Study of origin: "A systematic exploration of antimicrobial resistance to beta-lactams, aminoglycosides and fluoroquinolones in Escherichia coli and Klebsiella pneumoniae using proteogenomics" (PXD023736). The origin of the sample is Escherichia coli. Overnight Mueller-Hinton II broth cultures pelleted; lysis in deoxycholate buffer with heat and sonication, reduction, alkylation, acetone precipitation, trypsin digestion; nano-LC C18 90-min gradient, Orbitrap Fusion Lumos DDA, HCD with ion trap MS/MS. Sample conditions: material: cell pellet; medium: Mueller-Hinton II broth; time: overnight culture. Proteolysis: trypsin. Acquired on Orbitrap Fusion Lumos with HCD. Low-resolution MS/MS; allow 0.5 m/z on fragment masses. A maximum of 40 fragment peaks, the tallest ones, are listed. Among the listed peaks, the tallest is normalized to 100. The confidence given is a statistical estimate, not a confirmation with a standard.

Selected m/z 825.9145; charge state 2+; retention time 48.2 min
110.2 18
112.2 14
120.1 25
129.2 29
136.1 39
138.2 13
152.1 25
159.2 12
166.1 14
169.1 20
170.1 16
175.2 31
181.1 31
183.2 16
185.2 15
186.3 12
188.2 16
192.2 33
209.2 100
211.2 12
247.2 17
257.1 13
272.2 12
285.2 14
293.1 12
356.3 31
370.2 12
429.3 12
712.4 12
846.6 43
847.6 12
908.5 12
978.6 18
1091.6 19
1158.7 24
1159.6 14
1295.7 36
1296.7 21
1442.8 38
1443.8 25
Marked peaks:
175.2: y_1
846.6: y_7
1091.6: y_9
1295.7: y_11
1442.8: y_12
209.2: b_2
356.3: b_3
181.1: a_2
110.2: Imm-H
120.1: Imm-F
136.1: Imm-Y
847.6: y_7 iso1
1296.7: y_11 iso1
1443.8: y_12 iso1
Top hit: AHFGFNMPILYNAR (90%)
Calculated monoisotopic mass: 1649.8137 Da
Cleavages seen: 5 of 13
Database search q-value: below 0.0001
From protein: Glyoxylate/hydroxypyruvate reductase B (tkrA, P58220)
Residues: 164-177
Species: Escherichia coli
Order not fixed by the main ion series: A1-H2, G4-F5, N6-M7, P8-A13